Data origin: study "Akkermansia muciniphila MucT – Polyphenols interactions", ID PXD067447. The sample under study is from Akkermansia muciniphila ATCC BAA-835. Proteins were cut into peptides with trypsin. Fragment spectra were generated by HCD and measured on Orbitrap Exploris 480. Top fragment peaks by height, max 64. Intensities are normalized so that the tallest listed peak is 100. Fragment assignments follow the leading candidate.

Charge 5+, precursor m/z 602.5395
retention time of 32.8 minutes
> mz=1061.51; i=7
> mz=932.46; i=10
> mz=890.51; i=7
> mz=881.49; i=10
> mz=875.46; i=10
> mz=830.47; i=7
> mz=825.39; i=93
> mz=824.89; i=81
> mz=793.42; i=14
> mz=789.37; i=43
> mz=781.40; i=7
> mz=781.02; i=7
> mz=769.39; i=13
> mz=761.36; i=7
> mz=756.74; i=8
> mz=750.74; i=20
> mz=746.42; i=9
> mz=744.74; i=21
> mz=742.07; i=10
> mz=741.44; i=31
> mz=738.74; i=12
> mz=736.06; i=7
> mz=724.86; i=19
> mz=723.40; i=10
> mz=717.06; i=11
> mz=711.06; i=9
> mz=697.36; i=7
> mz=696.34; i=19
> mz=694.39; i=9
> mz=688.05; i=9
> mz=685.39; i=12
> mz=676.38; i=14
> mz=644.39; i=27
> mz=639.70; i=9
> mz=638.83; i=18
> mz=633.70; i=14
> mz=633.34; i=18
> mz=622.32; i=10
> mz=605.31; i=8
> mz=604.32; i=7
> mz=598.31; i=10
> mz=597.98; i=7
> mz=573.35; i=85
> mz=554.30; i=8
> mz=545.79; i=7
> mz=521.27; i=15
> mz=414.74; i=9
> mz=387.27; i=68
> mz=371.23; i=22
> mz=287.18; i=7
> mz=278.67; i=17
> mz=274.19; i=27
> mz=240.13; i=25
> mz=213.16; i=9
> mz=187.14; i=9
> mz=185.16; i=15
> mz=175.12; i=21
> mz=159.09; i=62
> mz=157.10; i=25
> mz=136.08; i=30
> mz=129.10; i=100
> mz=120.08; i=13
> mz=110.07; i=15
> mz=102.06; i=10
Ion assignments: 102.06 (a_1), 110.07 (immonium H), 136.08 (immonium Y), 159.09 (immonium W), 175.12 (y_1), 240.13 (b_2-H2O), 274.19 (y_2), 278.67 (y_4-NH3²⁺), 287.18 (y_4²⁺), 371.23 (y_6²⁺), 387.27 (y_3), 573.35 (y_4), 639.70 (b_16³⁺), 644.39 (y_5), 676.38 (b_11-H2O²⁺), 685.39 (b_11²⁺), 741.44 (y_6), 756.74 (b_19³⁺), 890.51 (b_15²⁺)
Plausible peptides:
1. EKTILEEREKLPLSIHYSTPAWLVR (fairly high)
Molecular formula: C138H222N36O39; Error: +3.9 ppm; Intensity explained: 39%; Bond coverage: 9 of 24; Protein: Sun protein (Amuc_0561, B2UP28); Protein positions: 125-149; Protein's organism: Akkermansia muciniphila